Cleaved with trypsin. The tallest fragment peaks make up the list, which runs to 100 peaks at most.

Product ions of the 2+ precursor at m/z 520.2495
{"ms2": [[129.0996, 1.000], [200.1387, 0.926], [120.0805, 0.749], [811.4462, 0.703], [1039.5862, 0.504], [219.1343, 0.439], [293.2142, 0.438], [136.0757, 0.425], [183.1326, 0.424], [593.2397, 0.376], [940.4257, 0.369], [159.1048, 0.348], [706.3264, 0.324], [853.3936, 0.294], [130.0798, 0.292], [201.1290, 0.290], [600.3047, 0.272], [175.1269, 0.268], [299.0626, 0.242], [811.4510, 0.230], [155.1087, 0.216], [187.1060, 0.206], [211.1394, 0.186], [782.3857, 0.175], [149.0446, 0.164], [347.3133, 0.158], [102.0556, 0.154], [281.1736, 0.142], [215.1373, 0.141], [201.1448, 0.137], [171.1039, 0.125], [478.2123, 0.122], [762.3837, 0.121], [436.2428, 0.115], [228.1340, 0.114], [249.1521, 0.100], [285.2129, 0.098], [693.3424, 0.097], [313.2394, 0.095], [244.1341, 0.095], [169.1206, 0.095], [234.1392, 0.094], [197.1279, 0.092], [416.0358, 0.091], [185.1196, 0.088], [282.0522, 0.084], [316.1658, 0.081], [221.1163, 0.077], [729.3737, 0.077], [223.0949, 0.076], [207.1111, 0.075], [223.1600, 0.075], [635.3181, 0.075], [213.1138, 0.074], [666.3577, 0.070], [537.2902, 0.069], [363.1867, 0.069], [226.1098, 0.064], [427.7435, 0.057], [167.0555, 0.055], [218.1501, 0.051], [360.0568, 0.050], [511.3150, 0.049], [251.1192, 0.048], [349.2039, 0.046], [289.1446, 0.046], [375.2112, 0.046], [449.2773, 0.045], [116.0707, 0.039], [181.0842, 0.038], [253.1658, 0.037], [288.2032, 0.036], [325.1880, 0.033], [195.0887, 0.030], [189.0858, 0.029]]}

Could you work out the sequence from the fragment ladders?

The precursor m/z of 520.2495 at charge 2+ translates to a neutral mass of 1038.484 Da.

Series: y; read from: C-terminus; start: water plus a proton (19.018):
y(n) 363.1867: +344.1689 = a gap of unknown composition
y(n) 478.2123: +115.0256 = D
y(n) 593.2397: +115.0274 = maybe D
y(n) 706.3264: +113.0867 = L/I
y(n) 853.3936: +147.0672 = F
y(n) 940.4257: +87.0321 = S
From the final y ion to the whole peptide (MH+): 99.07 = V

So far the sequence reads VSFL(115.0274 Da)D(344.1689 Da), with masses in place of the unread parts. Mass does not tell L from I, so L stands for either.

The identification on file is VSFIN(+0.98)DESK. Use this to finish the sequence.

- N(+0.98): calculated 115.027, observed 115.0274
- ESK: calculated 344.170, observed 344.1689
The whole peptide comes to 1038.487 Da, against 1038.484 measured.

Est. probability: 0.99
Marked peaks:
102.0556 imm E
120.0805 imm F
187.1060 b2
316.1658 b3-H2O
363.1867 y3
478.2123 y4
593.2397 y5
706.3264 y6
853.3936 y7
940.4257 y8